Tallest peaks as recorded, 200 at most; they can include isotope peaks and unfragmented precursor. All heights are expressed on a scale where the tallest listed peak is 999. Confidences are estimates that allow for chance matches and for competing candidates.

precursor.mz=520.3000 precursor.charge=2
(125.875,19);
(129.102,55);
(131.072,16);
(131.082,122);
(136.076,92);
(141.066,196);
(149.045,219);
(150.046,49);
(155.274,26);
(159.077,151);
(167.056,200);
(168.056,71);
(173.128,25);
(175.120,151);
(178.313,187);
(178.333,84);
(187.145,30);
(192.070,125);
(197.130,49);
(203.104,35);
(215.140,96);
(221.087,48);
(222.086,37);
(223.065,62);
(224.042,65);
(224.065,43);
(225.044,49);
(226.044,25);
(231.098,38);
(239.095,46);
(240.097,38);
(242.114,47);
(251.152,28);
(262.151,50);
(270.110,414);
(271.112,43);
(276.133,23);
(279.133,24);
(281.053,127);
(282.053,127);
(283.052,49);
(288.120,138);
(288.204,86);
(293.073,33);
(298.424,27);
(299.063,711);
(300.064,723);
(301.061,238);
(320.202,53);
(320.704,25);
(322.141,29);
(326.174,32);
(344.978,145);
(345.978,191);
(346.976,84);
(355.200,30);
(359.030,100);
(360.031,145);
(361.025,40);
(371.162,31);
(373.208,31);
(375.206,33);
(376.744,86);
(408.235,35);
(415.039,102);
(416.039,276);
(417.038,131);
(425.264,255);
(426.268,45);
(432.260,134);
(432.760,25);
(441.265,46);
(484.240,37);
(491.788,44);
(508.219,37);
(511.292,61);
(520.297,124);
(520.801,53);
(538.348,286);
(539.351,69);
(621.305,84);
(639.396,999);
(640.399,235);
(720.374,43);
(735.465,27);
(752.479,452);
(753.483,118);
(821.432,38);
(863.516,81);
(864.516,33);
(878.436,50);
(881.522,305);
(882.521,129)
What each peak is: {"131.082": "a2", "141.066": "b2-H2O", "159.077": "b2", "175.120": "y1", "187.145": "internal IT-CO", "197.130": "internal IT-H2O", "203.104": "internal TE-CO", "215.140": "internal IT", "231.098": "internal TE", "251.152": "internal LH", "270.110": "b3-H2O", "271.112": "b3-H2O 13C", "288.120": "b3", "288.204": "y2", "320.202": "y5²⁺", "320.704": "y5²⁺ 13C", "376.744": "y6²⁺", "408.235": "y3-NH3", "425.264": "y3", "426.268": "y3 13C", "432.260": "y7-H2O²⁺", "432.760": "y7-H2O²⁺ 13C", "441.265": "y7²⁺", "484.240": "b5-H2O", "491.788": "y8²⁺", "511.292": "p-H2O²⁺", "520.297": "p²⁺", "520.801": "p²⁺ 13C", "538.348": "y4", "539.351": "y4 13C", "639.396": "y5", "640.399": "y5 13C", "752.479": "y6", "753.483": "y6 13C", "863.516": "y7-H2O", "864.516": "y7-H2O 13C", "881.522": "y7", "882.521": "y7 13C"}
Best match: GTEITLHLR
Certainty: very high
Modifications: none; Elemental formula: C45H78N14O14; Monoisotopic mass: 1038.5822 Da; Precursor error: +3.1 ppm; Explained intensity: 49%; Observed mass: 1038.585 Da

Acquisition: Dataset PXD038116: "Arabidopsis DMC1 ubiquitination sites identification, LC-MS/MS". Recorded for this sample: organism: Arabidopsis thaliana; material: recombinant DMC1 protein purified from Escherichia coli; treatment: in vitro ubiquitination assay. Enzyme used for proteolysis: trypsin. The instrument was Orbitrap Fusion Lumos.